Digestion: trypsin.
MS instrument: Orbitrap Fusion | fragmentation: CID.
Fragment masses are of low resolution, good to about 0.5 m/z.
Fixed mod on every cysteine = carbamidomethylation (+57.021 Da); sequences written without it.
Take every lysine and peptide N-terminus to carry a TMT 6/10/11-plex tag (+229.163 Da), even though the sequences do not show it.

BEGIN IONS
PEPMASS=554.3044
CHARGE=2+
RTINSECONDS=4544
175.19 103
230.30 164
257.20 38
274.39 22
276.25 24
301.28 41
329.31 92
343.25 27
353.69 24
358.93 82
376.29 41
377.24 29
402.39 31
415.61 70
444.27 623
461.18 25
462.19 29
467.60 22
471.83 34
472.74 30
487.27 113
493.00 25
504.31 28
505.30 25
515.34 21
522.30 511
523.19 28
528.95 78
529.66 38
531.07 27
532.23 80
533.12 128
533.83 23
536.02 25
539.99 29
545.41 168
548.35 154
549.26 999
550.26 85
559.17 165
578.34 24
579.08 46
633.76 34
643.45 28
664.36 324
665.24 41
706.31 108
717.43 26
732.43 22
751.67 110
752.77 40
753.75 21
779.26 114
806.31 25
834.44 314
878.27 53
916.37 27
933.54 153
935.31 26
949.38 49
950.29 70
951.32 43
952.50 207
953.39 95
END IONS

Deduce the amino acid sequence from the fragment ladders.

Neutral mass 1106.594 Da (precursor m/z 554.3044, 2+).

The y ladder begins at 19.018 (water plus a proton) and is read from the C-terminus:
y1 175.19: +156.17 = R
y2 274.39: +99.20 = V
y3 402.39: +128.00 = Q
y4 549.26: +146.87 = F
y5 664.36: +115.10 = D
y6 779.26: +114.90 = D
The whole peptide (MH+) lies 328.34 above the last y ion, matching V with the terminal +229.16

b series, read from the N-terminus, starting from a proton (1.007):
b1 329.31: +328.30 = V with the terminal +229.16
b2 444.27: +114.96 = D
b3 559.17: +114.90 = D
b4 706.31: +147.14 = F
b5 834.44: +128.13 = Q
b6 933.54: +99.10 = V
What is left from the last b ion to MH+ less water: 156.05 = R

The matched sequence, VDDFQVR, has a theoretical mass of 1106.592 Da.

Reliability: 99%
Annotated peaks:
- 175.19: y1
- 274.39: y2
- 402.39: y3
- 549.26: y4
- 664.36: y5
- 779.26: y6
- 329.31: b1
- 444.27: b2
- 559.17: b3
- 706.31: b4
- 834.44: b5
- 933.54: b6
- 257.20: y2-17
- 532.23: y4-17
- 916.37: b6-17
- 301.28: a1
- 545.41: precursor-18^2+
- 550.26: y4 isotope
- 665.24: y5 isotope